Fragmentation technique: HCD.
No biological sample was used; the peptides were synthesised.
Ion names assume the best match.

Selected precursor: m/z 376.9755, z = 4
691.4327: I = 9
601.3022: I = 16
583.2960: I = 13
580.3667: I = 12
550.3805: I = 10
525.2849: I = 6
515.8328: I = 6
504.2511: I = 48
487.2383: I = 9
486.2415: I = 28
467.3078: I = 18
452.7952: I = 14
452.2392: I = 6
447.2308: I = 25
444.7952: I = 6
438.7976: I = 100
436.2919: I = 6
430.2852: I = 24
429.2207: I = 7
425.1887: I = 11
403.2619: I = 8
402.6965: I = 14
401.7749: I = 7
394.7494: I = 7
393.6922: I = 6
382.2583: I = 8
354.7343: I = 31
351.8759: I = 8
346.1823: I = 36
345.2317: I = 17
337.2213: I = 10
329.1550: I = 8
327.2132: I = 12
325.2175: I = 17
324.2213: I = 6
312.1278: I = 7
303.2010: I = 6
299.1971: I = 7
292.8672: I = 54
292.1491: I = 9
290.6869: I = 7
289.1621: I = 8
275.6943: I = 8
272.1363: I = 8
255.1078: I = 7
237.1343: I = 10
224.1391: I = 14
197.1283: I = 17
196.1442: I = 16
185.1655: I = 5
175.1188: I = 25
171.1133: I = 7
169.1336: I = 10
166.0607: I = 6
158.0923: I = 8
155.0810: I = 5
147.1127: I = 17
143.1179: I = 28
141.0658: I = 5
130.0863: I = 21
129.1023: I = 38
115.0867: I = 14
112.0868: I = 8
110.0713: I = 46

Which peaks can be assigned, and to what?
Imm-R-NH3 112.0868; a2 143.1179; y1-NH3 158.0923; b2 171.1133; y1 175.1188; y2-NH3 272.1363; y2 289.1621; b5²⁺ 290.6869; y6-H2O²⁺ 292.1491; b3 327.2132; y3-NH3 329.1550; y3 346.1823; b6²⁺ 354.7343; internal PRK 382.2583; b7-NH3²⁺ 394.7494; b7²⁺ 403.2619; y4-H2O 429.2207; y4 447.2308; b8²⁺ 452.7952; y5-H2O 486.2415; y5 504.2511; b5 580.3667; y6-H2O 583.2960; y6 601.3022; b6-NH3 691.4327

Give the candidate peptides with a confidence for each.
GLRPRKPVPGTGNR
Match probability: 0.99

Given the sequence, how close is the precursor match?
A theoretical m/z of 376.9759 puts the error at -1.1 ppm.

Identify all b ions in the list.
b2, b3, b5, b6, b7 and b8.